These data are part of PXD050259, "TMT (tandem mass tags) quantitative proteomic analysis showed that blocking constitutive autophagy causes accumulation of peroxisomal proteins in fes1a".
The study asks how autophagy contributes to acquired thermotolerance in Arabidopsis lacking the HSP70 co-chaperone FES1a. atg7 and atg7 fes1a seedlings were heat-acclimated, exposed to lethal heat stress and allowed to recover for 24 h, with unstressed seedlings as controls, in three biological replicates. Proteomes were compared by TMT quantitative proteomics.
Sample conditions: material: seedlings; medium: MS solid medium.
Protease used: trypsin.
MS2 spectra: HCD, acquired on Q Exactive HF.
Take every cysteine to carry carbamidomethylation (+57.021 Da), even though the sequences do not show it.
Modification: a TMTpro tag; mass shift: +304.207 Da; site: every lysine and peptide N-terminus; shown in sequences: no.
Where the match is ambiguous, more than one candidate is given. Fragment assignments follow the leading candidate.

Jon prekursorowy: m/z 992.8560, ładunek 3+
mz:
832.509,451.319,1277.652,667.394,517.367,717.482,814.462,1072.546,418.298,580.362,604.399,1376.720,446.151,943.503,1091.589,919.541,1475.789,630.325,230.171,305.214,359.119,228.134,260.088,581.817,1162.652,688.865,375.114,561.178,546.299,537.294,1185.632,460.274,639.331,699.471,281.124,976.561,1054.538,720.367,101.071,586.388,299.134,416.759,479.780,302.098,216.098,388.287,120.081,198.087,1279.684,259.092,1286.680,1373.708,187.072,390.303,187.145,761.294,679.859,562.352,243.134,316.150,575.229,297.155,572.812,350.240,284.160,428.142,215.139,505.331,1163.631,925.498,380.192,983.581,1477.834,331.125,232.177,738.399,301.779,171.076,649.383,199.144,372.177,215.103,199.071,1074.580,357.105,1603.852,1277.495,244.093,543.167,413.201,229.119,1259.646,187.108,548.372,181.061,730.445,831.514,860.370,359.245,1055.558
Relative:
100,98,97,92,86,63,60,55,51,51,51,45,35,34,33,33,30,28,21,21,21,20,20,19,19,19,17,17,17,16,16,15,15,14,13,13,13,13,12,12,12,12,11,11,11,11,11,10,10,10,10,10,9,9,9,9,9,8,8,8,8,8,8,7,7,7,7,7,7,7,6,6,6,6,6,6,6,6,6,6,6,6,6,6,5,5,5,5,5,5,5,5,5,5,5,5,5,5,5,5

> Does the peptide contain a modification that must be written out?
No, none.

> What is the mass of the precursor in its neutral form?
2975.546 Da, found by subtracting 1.00728 from the m/z and multiplying the difference by 3.

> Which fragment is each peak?
y(1) +K 451.32 | y(2) +E 580.36 | y(3) +S 667.39 | y(4) +F 814.46 | y(5) +E 943.50 | y(6) +E 1072.55 | y(7) +I 1185.63 | y(8) +T 1286.68 | y(9) +S 1373.71 | b(1) +L 418.30 | b(2) +V 517.37 | b(3) +S 604.40 | b(4) +L 717.48 | b(5) +D 832.51 | b(6) +S 919.54 | b(7) +G 976.56 | b(8) +D 1091.59 | b(10) +AD 1277.65 | b(11) +V 1376.72 | b(12) +V 1475.79 | b(13) +Q 1603.85 | y(2)-H2O 562.35 | y(3)-H2O 649.38 | y(5)-H2O 925.50 | y(6)-H2O 1054.54 | b(3)-H2O 586.39 | b(4)-H2O 699.47 | b(10)-H2O 1259.65 | a(1) 390.30 | int DA 187.07 | int VS 187.11 | int TI-CO 187.15 | int QS-H2O 198.09 | int VV 199.14 | int DV 215.10 | int TI 215.14 | int QS 216.10 | int VQ 228.13 | int LD 229.12 | int IE 243.13 | int GDA 244.09 | int EE 259.09 | int DSG 260.09 | int DAD 302.10 | int SLD 316.15 | int SGDA 331.13 | int GDAD 359.12 | int IEE 372.18 | int DSGD 375.11 | imm(Q) 101.07 | imm(F) 120.08 | tag ion 305.21

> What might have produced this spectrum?
- LVSLDSGDADVVQSTIEEFSEK (confidence 99%)

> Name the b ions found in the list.
b1, b2, b3, b4, b5, b6, b7, b8, b10, b11, b12 and b13.

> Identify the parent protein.
3-hydroxyisobutyryl-CoA hydrolase-like protein 5 (At1g06550, Q9SHJ8), residues 202 to 223 (other genes whose proteins hold it: 3).

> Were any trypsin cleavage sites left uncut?
None were missed.